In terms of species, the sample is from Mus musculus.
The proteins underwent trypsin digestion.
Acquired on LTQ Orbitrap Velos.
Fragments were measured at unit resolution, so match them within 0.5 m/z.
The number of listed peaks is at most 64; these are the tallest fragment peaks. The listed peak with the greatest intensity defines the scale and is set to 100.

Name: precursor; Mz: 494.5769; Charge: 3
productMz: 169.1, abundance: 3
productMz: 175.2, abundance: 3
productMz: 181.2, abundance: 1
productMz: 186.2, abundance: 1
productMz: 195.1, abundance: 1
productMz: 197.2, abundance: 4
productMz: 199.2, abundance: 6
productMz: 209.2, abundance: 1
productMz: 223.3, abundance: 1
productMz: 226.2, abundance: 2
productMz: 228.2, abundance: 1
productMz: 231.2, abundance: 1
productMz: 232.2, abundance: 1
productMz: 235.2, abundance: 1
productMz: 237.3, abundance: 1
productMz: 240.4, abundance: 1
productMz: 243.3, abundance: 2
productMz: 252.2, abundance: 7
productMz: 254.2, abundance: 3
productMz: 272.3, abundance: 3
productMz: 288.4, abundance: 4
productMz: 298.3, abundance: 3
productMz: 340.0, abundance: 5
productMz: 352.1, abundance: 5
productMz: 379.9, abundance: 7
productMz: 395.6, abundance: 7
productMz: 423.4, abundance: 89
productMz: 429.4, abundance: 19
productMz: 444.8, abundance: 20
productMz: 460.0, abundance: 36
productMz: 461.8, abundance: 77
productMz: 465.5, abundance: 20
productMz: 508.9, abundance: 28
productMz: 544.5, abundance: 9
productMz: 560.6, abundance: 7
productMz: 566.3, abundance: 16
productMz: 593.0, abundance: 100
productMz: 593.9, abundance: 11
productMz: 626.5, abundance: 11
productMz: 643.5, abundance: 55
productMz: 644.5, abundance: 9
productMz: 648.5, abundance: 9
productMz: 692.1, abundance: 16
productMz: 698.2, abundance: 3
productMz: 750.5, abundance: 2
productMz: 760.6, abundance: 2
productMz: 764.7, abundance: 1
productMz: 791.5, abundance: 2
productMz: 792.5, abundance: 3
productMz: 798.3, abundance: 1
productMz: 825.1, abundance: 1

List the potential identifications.
VPTPAPQSASM(ox)SHR [almost certain, 98%]

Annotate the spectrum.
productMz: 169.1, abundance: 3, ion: a2+
productMz: 175.2, abundance: 3, ion: y1+
productMz: 181.2, abundance: 1, ion: none
productMz: 186.2, abundance: 1, ion: none
productMz: 195.1, abundance: 1, ion: none
productMz: 197.2, abundance: 4, ion: b2+
productMz: 199.2, abundance: 6, ion: none
productMz: 209.2, abundance: 1, ion: none
productMz: 223.3, abundance: 1, ion: none
productMz: 226.2, abundance: 2, ion: none
productMz: 228.2, abundance: 1, ion: none
productMz: 231.2, abundance: 1, ion: none
productMz: 232.2, abundance: 1, ion: none
productMz: 235.2, abundance: 1, ion: none
productMz: 237.3, abundance: 1, ion: none
productMz: 240.4, abundance: 1, ion: none
productMz: 243.3, abundance: 2, ion: none
productMz: 252.2, abundance: 7, ion: none
productMz: 254.2, abundance: 3, ion: none
productMz: 272.3, abundance: 3, ion: none
productMz: 288.4, abundance: 4, ion: none
productMz: 298.3, abundance: 3, ion: b3+
productMz: 340.0, abundance: 5, ion: none
productMz: 352.1, abundance: 5, ion: none
productMz: 379.9, abundance: 7, ion: none
productMz: 395.6, abundance: 7, ion: none
productMz: 423.4, abundance: 89, ion: none
productMz: 429.4, abundance: 19, ion: y12+++
productMz: 444.8, abundance: 20, ion: none
productMz: 460.0, abundance: 36, ion: b10-H2O++ or y8++
productMz: 461.8, abundance: 77, ion: y13+++
productMz: 465.5, abundance: 20, ion: none
productMz: 508.9, abundance: 28, ion: y9++
productMz: 544.5, abundance: 9, ion: y10++
productMz: 560.6, abundance: 7, ion: none
productMz: 566.3, abundance: 16, ion: none
productMz: 593.0, abundance: 100, ion: y11++
productMz: 593.9, abundance: 11, ion: none
productMz: 626.5, abundance: 11, ion: none
productMz: 643.5, abundance: 55, ion: y12++
productMz: 644.5, abundance: 9, ion: none
productMz: 648.5, abundance: 9, ion: none
productMz: 692.1, abundance: 16, ion: y13++
productMz: 698.2, abundance: 3, ion: none
productMz: 750.5, abundance: 2, ion: none
productMz: 760.6, abundance: 2, ion: none
productMz: 764.7, abundance: 1, ion: none
productMz: 791.5, abundance: 2, ion: y7+
productMz: 792.5, abundance: 3, ion: none
productMz: 798.3, abundance: 1, ion: none
productMz: 825.1, abundance: 1, ion: none

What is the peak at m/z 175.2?
Ion: y1+. m/z: 175.2. Corresponds to the last residue (R), charge 1+.

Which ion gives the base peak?
At m/z 593.0: y11++, corresponding to the last 11 residues (PAPQSASMSHR), charge 2+.

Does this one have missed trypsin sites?
Missed cleavages: none.

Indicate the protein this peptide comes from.
Stabilizer of axonemal microtubules 4 (Saxo4, A0A0R4J0F3), residues 279 to 292.